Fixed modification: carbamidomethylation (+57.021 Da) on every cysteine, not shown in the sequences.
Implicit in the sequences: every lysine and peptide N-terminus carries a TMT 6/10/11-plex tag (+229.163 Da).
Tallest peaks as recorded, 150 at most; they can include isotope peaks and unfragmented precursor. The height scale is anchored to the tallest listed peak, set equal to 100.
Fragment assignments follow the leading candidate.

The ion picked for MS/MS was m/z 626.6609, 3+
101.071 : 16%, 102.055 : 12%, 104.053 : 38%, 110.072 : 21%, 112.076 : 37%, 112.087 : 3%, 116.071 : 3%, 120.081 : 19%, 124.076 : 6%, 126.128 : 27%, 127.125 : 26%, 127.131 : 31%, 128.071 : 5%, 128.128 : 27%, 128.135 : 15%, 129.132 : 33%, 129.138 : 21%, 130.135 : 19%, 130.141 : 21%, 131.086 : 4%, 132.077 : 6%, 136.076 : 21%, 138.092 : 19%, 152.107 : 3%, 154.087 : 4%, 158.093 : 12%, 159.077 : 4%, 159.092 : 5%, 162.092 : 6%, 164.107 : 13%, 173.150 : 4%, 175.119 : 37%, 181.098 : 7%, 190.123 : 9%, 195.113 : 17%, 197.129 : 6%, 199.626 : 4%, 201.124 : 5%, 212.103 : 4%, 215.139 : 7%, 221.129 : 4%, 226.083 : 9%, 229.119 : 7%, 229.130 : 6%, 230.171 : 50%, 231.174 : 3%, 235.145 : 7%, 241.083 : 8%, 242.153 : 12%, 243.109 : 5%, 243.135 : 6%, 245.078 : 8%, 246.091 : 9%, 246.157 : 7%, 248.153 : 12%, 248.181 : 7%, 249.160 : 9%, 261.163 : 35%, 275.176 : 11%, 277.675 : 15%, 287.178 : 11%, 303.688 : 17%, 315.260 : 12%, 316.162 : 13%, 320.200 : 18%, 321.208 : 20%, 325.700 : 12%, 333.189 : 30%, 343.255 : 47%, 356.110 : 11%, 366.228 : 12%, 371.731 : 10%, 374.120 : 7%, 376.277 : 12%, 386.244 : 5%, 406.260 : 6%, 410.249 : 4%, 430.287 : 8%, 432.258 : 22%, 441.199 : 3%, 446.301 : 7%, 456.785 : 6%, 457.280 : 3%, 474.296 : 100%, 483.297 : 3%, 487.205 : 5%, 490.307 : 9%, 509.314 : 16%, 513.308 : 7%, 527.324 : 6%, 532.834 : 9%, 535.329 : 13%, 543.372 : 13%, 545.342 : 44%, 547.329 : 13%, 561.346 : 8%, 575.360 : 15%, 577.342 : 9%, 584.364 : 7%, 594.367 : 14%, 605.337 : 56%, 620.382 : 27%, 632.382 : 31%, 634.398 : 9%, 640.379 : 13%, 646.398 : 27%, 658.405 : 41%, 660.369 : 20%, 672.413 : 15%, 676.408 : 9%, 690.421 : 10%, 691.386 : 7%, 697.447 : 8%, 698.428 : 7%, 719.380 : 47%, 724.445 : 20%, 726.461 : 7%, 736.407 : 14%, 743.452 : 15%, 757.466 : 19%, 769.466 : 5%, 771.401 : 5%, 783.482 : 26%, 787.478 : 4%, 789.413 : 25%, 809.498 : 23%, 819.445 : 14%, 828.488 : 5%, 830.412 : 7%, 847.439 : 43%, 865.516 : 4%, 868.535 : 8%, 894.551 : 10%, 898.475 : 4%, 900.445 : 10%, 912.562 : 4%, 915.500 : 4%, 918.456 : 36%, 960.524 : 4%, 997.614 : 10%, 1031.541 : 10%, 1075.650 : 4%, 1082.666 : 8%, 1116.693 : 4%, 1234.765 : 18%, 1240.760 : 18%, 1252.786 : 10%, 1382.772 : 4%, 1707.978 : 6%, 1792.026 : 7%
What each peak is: y(1) +R at 175.119, y(2) +A at 246.157, y(3) +S at 333.189, y(4) +V at 432.258, y(5) +L at 545.342, y(6) +D at 660.369, y(7) +E at 789.413, y(8) +E at 918.456, y(9) +L at 1031.541, b(1) +L at 343.255, b(2) +M at 474.296, b(3) +M at 605.337, b(4) +N at 719.380, b(5) +Q at 847.439, b(6) +L at 960.524, y(1)-NH3 at 158.093, y(2)-NH3 at 229.130, y(3)-NH3 at 316.162, y(7)-H2O at 771.401, y(8)-H2O at 900.445, b(5)-NH3 at 830.412, a(1) at 315.260, a(2) at 446.301, a(3) at 577.342, a(4) at 691.386, a(5) at 819.445, internal EED-H2O at 356.110, internal EED at 374.120, internal LEED at 487.205, imm Q at 101.071, imm E at 102.055, imm M at 104.053, imm R-NH3 at 112.087, intact tag at 230.171, reporter at 126.128, reporter at 127.125, reporter at 127.131, reporter at 128.128, reporter at 128.135, reporter at 129.132, reporter at 129.138, reporter at 130.135, reporter at 130.141, intact tag isotope at 231.174
Assignment: LMMNQLEEDLVSAR
Conf.: 99%
Matched intensity: 47%; Cleavages seen: 13 of 13; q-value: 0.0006; Protein's organism: Homo sapiens; Stretches of unproven order: none

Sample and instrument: Sampled organism(s): Homo sapiens. Protein digestion was performed with trypsin. Data were collected on Q Exactive HF-X. The peak lists were processed by MaxQuant, which moves fragments of known charge to their 1+ m/z.